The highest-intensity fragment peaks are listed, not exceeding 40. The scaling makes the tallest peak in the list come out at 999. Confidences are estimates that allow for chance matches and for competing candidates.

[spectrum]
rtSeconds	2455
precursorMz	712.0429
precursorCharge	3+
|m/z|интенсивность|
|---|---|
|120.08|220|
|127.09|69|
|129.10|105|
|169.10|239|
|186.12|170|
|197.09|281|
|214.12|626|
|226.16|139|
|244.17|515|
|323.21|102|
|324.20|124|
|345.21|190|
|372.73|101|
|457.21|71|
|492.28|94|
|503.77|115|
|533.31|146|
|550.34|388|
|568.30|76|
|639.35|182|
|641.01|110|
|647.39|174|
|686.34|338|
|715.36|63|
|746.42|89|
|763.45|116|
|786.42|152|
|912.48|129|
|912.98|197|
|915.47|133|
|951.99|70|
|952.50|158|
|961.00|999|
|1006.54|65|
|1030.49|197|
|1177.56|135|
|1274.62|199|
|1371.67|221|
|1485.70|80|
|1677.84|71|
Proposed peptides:
1) VNPPKINPPFDEFFFTPK 99%
Mods: none | Elemental formula: C105H148N22O26 | Theoretical neutral mass: 2133.0935 Da | Explained intensity: 86% | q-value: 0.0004 | Precursor neutral mass: 2133.107 Da | Cleavage: one end was not made by the enzyme
Interpreted peaks: imm. F = 120.08; y1-H2O = 129.10; a2 = 186.12; b2-NH3 = 197.09; b2 = 214.12; y2-H2O = 226.16; y2 = 244.17; internal PPK = 323.21; y3 = 345.21; internal PPFD = 457.21; y4 = 492.28; internal PPKIN = 550.34; y5 = 639.35; y16+++ = 641.01; internal PPKINP = 647.39; y11++ = 686.34; b7-NH3 = 746.42; b7 = 763.45; y6 = 786.42; y15++ = 912.48; y15++ 13C = 912.98; y7 = 915.47; y16-H2O++ = 951.99; y16-NH3++ = 952.50; y16++ = 961.00; y8 = 1030.49; y9 = 1177.56; y10 = 1274.62; y11 = 1371.67; y12 = 1485.70

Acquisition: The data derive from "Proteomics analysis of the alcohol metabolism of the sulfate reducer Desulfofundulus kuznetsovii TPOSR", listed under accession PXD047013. The sample under study is from Desulfofundulus sp. TPOSR. Conditions of this sample: strain: TPOSR (DSM 110707); genome: GCF_011393055.1; material: cells; treatment: methanol (20 mM) as electron donor; time: mid-exponential phase. The enzyme used for digestion was trypsin. The measurements used Orbitrap Exploris 480 as the mass spectrometer and HCD for fragmentation.